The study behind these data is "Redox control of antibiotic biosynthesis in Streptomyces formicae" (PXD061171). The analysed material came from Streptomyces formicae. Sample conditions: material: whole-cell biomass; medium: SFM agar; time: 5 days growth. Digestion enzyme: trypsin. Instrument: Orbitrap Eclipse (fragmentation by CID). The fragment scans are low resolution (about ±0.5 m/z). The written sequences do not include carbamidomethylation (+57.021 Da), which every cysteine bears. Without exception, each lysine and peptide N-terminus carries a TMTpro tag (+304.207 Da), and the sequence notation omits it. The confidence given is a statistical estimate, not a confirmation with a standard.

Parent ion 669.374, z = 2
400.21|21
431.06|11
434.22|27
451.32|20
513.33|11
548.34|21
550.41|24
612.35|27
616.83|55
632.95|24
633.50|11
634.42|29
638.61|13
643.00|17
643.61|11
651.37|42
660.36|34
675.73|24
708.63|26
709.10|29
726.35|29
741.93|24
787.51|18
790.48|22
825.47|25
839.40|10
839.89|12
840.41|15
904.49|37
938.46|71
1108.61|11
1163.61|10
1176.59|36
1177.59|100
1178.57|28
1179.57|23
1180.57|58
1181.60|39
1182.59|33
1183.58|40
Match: EYEVLPAGR, secure, 99%
Modified residues: only the fixed ones; Elemental formula: C54[13C]7H97N13[15N]2O18; Source protein: Transcriptional regulator, PadR family (KY5_0822c, A0A291Q261); Protein positions: 68-76; Species: Streptomyces formicae; Residues the ladder does not order: Y2-E3, P6-G8
Fragment matches: 400.21 y4 | 434.22 b1 | 513.33 y5 | 612.35 y6 | 660.36 precursor-18^2 | 726.35 b3 | 825.47 b4 | 904.49 y8 | 938.46 b5 | 1163.61 b8